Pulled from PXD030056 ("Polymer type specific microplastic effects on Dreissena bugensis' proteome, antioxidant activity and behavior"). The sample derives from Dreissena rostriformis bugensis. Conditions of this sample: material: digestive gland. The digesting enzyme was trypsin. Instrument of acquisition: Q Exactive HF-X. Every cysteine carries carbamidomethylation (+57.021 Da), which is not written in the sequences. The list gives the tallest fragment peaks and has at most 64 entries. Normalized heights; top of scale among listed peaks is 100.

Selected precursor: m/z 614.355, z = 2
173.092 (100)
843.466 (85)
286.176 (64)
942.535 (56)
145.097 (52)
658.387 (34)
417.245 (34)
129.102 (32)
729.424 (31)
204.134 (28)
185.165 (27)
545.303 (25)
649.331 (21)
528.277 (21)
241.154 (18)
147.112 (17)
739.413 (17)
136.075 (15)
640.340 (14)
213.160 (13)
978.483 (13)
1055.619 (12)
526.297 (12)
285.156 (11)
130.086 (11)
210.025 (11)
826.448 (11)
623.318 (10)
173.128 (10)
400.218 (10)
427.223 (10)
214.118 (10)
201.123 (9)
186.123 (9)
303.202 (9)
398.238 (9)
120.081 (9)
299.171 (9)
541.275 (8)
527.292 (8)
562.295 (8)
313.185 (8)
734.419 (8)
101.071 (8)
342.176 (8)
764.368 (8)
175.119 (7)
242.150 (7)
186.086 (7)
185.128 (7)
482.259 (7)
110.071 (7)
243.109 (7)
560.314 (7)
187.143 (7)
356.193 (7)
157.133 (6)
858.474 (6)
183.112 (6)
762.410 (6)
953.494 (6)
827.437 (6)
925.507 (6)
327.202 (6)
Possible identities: {"TAIVNALQNVGK": "99%"}
PTMs: none | Molecular formula: C53H94N16O17 | Calculated monoisotopic mass: 1226.6983 Da | Share of listed intensity explained: 75% | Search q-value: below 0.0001 | Residues whose order the peaks leave open: T1-A2
Peaks accounted for:
101.071 imm. Q
129.102 y1-H2O
130.086 y1-NH3
145.097 a2
147.112 y1
157.133 AI-CO internal
173.092 b2
185.128 AI internal
185.165 IV-CO internal
186.086 NA internal
186.123 y2-H2O
204.134 y2
213.160 IV internal
214.118 VN internal
242.150 LQ internal
243.109 QN internal
285.156 VNA internal
286.176 b3
299.171 NAL internal
303.202 y3
313.185 ALQ internal
327.202 IVN internal
342.176 QNV internal
356.193 LQN internal
398.238 AIVN internal
400.218 y4-NH3
417.245 y4
482.259 b5-NH3
528.277 y5-NH3
545.303 y5
658.387 y6
729.424 y7
826.448 y8-NH3
843.466 y8
925.507 b9
942.535 y9
1055.619 y10